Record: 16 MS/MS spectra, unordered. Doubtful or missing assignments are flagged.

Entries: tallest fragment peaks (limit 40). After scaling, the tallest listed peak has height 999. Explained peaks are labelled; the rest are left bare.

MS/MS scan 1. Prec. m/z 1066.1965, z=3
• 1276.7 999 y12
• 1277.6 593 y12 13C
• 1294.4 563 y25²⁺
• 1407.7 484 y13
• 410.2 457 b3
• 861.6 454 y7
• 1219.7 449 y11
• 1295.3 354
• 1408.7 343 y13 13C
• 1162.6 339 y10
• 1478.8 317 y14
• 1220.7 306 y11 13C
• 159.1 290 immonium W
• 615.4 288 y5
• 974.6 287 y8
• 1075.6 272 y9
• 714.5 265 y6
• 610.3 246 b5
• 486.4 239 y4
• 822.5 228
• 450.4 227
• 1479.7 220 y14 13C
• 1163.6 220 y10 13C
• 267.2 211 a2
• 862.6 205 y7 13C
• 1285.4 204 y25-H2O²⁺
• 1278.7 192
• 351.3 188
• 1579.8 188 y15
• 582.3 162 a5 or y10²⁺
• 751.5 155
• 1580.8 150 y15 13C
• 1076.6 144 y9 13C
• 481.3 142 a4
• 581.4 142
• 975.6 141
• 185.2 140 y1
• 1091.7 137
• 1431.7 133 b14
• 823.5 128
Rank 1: MYDVTPPGVVMGLAWTAMGGSTLFVETSLR[Label:13C(6)15N(4)]
Estimated confidence: high
Formula: C137[13C]6H224N30[15N]4O42S3; Error: -0.2 ppm; Protein match: Lon protease homolog, mitochondrial (LONP1, P36776); Residues the ladder does not order: M1-D3, V4-T5, P6-A14, T27-L29

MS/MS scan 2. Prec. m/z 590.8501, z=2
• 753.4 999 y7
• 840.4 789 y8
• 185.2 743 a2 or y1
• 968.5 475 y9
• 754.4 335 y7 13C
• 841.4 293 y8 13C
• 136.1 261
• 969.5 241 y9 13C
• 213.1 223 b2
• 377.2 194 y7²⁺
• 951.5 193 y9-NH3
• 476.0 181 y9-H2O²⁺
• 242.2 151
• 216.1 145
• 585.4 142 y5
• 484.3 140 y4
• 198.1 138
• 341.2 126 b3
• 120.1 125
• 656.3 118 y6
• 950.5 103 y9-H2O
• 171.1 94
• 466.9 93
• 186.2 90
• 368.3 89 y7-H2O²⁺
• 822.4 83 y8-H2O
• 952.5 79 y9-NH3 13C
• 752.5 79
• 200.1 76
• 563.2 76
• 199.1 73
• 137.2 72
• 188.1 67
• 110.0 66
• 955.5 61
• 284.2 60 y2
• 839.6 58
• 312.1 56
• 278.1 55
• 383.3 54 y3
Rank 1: VLQSPATTVVR[Label:13C(6)15N(4)]
Estimated confidence: high
Formula: C45[13C]6H91N11[15N]4O16; Error: +0.5 ppm; Protein match: Polyribonucleotide nucleotidyltransferase 1, mitochondrial (PNPT1, Q8TCS8); Residues the ladder does not order: V1-L2, V10-R11

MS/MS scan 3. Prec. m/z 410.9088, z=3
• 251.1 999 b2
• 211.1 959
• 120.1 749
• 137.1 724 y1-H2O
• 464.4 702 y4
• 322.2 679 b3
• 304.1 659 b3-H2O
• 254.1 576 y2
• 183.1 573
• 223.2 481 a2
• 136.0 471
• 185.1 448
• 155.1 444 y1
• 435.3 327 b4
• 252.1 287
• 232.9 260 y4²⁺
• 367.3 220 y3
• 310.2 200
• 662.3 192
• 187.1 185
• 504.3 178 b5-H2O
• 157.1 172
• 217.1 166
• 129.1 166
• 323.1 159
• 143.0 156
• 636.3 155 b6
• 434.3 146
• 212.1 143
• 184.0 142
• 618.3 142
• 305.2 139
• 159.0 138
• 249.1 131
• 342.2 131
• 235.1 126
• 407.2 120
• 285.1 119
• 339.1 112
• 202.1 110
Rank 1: HLAISNMPLVK[Label:13C(6)15N(2)]
Estimated confidence: high
Formula: C49[13C]6H95N13[15N]2O14S; Error: +0.0 ppm; Protein match: Endoplasmic reticulum aminopeptidase 1 (ERAP1, Q9NZ08); Residues the ladder does not order: H1-L2, S5-N6

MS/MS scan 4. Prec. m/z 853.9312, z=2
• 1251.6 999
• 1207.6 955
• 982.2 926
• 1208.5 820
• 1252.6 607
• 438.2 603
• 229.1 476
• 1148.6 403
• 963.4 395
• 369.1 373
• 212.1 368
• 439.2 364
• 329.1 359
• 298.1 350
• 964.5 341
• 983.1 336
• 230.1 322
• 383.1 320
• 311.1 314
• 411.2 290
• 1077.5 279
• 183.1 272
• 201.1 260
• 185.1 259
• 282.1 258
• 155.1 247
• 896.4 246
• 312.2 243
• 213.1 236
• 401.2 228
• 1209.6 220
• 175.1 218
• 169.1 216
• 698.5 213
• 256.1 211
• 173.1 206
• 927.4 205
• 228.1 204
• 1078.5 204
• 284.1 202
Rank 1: no confident match

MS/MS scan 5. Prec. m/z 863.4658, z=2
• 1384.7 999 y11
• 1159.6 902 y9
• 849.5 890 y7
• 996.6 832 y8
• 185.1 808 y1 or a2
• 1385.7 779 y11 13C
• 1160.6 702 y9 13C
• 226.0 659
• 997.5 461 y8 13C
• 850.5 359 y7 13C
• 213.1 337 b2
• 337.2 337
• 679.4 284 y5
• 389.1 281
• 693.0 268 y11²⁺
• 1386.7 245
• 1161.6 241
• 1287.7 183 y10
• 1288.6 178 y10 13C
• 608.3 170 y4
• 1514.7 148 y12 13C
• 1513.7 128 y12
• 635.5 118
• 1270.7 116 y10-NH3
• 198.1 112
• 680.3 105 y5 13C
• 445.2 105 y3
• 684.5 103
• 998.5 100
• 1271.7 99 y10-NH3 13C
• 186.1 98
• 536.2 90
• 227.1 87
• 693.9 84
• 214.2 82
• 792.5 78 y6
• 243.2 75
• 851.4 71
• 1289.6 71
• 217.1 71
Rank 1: VIEPQYFGLAYLFR[Label:13C(6)15N(4)]
Estimated confidence: high
Formula: C79[13C]6H122N14[15N]4O20; Error: +0.3 ppm; Protein match: Leucine-rich PPR motif-containing protein, mitochondrial (LRPPRC, P42704); Residues the ladder does not order: V1-I2, L12-R14

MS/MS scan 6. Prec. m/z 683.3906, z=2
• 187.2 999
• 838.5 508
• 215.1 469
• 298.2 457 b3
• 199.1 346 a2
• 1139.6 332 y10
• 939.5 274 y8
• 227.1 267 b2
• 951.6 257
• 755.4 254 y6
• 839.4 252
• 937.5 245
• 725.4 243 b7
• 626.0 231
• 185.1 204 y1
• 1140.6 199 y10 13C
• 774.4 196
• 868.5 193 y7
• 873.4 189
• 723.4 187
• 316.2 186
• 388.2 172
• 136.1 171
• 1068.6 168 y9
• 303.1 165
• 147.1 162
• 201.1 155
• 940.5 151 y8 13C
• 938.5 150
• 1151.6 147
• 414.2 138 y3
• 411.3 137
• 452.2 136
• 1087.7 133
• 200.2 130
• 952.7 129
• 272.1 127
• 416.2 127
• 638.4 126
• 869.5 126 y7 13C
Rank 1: LLAEALNQVTQR[Label:13C(6)15N(4)]
Estimated confidence: high
Formula: C52[13C]6H102N14[15N]4O19; Error: +1.1 ppm; Protein match: Protein kinase C delta type (PRKCD, Q05655); Residues the ladder does not order: Q8-V9, T10-Q11

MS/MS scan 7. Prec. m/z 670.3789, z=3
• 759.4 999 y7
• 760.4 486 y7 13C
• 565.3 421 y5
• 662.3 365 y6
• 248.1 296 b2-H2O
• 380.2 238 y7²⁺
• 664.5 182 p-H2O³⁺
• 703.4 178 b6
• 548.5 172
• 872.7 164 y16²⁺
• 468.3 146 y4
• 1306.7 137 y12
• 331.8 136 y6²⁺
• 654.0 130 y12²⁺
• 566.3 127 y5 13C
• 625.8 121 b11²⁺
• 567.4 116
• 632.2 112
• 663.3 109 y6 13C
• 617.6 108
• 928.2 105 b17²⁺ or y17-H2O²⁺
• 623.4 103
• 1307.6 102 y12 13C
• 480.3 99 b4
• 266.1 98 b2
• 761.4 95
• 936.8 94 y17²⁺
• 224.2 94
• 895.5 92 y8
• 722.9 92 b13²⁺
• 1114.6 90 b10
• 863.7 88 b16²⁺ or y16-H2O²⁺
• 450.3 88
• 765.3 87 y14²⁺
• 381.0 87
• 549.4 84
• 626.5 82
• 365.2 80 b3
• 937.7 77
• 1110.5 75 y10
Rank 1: K[Label:13C(6)15N(2)]EVDSK[Label:13C(6)15N(2)]PVSQK[Label:13C(6)15N(2)]PPPPSEK[Label:13C(6)15N(2)]
Estimated confidence: high
Formula: C63[13C]24H145N15[15N]8O29; Error: +0.1 ppm; Protein match: BAG family molecular chaperone regulator 3 (BAG3, O95817); Residues the ladder does not order: S5-K6, P7-V8, S9-Q10, P15-K18

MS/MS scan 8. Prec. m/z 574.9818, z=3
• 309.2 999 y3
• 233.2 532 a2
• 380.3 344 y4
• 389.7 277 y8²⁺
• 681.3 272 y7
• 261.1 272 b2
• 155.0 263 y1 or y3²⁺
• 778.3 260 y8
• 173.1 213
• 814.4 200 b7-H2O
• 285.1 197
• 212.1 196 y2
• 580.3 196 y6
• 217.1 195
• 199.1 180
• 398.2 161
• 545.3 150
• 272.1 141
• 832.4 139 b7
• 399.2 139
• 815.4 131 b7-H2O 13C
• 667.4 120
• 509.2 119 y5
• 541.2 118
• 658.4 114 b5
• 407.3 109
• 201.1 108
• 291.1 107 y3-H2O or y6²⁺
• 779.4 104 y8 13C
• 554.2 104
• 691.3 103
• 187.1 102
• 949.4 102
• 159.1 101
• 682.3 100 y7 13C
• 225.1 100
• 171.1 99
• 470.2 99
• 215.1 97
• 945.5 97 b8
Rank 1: LFIFHSSLPTAEAPGK[Label:13C(6)15N(2)]
Estimated confidence: high
Formula: C75[13C]6H123N17[15N]2O22; Error: +0.2 ppm; Protein match: Protein transport protein Sec24D (SEC24D, O94855); Residues the ladder does not order: L1-F2, I3-H5, G15-K16

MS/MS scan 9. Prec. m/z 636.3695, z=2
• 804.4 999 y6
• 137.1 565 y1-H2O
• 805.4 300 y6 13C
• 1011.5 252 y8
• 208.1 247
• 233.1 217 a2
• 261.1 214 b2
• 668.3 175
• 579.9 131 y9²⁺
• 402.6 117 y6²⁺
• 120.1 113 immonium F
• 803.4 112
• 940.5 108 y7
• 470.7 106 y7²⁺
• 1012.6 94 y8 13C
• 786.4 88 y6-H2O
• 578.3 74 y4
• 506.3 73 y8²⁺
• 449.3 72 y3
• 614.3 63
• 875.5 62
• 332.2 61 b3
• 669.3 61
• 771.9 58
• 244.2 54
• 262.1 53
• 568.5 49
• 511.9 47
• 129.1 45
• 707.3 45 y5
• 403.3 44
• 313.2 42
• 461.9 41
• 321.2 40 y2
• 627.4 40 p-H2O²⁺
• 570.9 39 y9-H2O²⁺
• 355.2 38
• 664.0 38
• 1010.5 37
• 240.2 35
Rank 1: IFAK[Label:13C(6)15N(2)]PEEQR[Label:13C(6)15N(4)]K[Label:13C(6)15N(2)]
Estimated confidence: high
Formula: C38[13C]18H92N8[15N]8O16; Error: +0.0 ppm; Protein match: Nucleolar GTP-binding protein 2 (GNL2, Q13823); Residues the ladder does not order: R9-K10

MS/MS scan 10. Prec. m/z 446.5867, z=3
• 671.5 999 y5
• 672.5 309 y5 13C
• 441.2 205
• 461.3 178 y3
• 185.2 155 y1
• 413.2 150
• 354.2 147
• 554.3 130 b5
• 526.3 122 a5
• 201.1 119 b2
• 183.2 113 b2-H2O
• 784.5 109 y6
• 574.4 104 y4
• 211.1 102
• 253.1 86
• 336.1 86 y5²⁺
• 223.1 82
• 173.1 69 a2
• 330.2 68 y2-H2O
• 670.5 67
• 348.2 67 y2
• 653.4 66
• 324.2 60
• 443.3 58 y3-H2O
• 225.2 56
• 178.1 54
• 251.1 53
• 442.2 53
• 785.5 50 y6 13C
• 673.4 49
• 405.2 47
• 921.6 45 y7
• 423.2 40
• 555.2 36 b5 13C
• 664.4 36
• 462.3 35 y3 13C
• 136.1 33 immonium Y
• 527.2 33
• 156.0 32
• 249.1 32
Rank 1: LSTDHIPILYR[Label:13C(6)15N(4)]
Estimated confidence: high
Formula: C55[13C]6H98N12[15N]4O17; Error: +0.3 ppm; Protein match: Glutamine--fructose-6-phosphate aminotransferase [isomerizing] 1 (GFPT1, Q06210); Residues the ladder does not order: L1-S2, T3-D4

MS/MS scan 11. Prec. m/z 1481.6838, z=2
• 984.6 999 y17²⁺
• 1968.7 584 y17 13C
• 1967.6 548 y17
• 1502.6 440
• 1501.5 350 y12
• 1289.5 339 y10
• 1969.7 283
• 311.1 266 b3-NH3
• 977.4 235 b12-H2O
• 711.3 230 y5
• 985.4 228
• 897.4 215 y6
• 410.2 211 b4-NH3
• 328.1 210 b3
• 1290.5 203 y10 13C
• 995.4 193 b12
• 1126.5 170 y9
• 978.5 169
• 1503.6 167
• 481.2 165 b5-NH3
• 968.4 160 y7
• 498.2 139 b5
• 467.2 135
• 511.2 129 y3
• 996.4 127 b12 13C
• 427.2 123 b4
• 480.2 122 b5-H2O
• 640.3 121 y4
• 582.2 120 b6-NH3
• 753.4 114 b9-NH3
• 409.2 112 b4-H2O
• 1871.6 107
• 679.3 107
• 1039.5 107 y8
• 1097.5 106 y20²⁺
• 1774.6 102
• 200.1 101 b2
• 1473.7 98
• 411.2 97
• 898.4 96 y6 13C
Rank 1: QAQVATGGGPGAPPGSQPDYSAAWAEYYR[Label:13C(6)15N(4)]
Estimated confidence: high
Formula: C125[13C]6H186N32[15N]4O43; Error: -0.9 ppm; Protein match: Far upstream element-binding protein 2 (KHSRP, Q92945); Residues the ladder does not order: Q1-A2, T6-G9, P10-A12, P13-Q17, P18-D19, Y27-R29

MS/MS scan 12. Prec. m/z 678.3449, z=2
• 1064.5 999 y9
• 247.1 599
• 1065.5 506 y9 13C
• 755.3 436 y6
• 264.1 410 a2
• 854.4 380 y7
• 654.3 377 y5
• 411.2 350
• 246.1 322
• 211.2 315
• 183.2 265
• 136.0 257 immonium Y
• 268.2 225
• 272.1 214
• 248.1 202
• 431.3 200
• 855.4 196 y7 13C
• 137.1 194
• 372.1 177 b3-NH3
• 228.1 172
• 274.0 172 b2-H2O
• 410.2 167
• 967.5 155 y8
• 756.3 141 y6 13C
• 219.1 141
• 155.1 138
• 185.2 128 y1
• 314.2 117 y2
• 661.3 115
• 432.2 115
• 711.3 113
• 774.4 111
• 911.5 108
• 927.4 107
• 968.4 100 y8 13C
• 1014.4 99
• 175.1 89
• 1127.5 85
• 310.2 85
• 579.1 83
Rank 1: QYPLVTPNEER[Label:13C(6)15N(4)]
Estimated confidence: high
Formula: C53[13C]6H92N12[15N]4O20; Error: -0.3 ppm; Protein match: Coatomer subunit beta' (COPB2, P35606); Residues the ladder does not order: Q1-Y2, P7-E9

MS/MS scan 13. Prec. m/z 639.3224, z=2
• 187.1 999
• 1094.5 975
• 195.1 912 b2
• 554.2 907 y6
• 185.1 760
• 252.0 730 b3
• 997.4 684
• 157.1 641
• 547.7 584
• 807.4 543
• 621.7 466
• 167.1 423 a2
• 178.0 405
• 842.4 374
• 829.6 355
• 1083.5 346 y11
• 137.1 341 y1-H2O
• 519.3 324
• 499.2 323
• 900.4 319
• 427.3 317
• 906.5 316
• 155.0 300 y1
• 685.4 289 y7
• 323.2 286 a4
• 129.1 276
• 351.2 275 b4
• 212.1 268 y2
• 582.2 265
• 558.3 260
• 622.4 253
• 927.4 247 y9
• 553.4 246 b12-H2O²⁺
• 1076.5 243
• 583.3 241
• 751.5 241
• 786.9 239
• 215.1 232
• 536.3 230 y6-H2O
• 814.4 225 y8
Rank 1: GHGVLEMPSGTGK[Label:13C(6)15N(2)]
Estimated confidence: high
Formula: C47[13C]6H88N14[15N]2O18S; Error: -1.8 ppm; Protein match: General transcription and DNA repair factor IIH helicase subunit XPD (ERCC2, P18074); Residues the ladder does not order: G1-H2, P8-T11

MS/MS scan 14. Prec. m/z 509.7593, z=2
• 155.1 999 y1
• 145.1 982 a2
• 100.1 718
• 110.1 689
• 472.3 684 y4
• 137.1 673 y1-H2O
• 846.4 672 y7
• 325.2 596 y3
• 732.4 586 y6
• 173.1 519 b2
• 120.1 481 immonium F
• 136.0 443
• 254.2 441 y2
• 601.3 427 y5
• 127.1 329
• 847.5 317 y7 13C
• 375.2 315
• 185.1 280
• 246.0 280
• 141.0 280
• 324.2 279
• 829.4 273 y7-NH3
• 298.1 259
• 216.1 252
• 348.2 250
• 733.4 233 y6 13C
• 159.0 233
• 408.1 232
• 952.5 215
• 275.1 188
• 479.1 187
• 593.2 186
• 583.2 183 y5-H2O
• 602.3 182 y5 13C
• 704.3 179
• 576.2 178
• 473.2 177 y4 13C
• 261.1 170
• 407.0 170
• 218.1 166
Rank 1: ATNMEFAVK[Label:13C(6)15N(2)]
Estimated confidence: high
Formula: C38[13C]6H71N9[15N]2O14S; Error: -0.4 ppm; Protein match: Ribosomal protein S6 kinase alpha-3 (RPS6KA3, P51812); Residues the ladder does not order: A1-T2

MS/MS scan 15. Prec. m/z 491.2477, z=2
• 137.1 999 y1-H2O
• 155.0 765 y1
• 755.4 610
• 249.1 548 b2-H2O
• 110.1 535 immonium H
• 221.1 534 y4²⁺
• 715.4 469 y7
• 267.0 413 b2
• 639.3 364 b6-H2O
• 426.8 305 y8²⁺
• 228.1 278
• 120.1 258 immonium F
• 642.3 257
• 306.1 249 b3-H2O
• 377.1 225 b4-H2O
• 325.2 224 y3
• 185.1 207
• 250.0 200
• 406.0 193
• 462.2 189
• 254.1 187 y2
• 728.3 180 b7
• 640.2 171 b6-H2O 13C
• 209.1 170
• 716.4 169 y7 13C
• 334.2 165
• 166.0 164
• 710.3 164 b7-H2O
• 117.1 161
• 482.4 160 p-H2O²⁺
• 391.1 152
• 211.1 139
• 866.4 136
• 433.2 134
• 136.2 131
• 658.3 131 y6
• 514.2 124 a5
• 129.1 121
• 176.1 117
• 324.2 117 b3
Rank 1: EHGAFDAVK[Label:13C(6)15N(2)]
Estimated confidence: high
Formula: C37[13C]6H64N10[15N]2O14; Error: +0.2 ppm; Protein match: C-1-tetrahydrofolate synthase, cytoplasmic (MTHFD1, P11586); Residues the ladder does not order: A4-F5

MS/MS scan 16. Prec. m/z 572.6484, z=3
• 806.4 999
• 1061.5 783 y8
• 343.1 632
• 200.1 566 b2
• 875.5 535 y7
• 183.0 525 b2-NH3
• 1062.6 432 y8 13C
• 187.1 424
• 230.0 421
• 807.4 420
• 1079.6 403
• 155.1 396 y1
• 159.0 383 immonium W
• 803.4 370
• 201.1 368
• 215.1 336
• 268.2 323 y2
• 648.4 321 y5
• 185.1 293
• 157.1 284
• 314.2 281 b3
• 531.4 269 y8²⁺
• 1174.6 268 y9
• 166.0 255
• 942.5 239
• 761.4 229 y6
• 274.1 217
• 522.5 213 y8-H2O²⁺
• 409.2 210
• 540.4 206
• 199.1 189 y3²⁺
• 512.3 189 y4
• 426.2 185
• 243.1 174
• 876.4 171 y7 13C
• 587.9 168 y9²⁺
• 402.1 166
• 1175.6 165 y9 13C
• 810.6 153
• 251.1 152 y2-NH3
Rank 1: AQNDLIWNIK[Label:13C(6)15N(2)]DELK[Label:13C(6)15N(2)]
Estimated confidence: high
Formula: C64[13C]12H122N16[15N]4O24; Error: +0.5 ppm; Protein match: Poly [ADP-ribose] polymerase 1 (PARP1, P09874); Residues the ladder does not order: A1-Q2, D4-L5

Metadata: Sample from Homo sapiens. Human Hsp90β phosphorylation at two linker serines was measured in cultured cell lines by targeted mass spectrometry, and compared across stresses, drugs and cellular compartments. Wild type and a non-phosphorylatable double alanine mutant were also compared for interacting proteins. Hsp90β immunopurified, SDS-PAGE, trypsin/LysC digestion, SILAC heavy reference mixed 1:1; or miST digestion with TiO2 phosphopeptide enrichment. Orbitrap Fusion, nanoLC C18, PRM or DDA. Instrument = Orbitrap Fusion. Expect fragment mass errors of up to 0.5 m/z.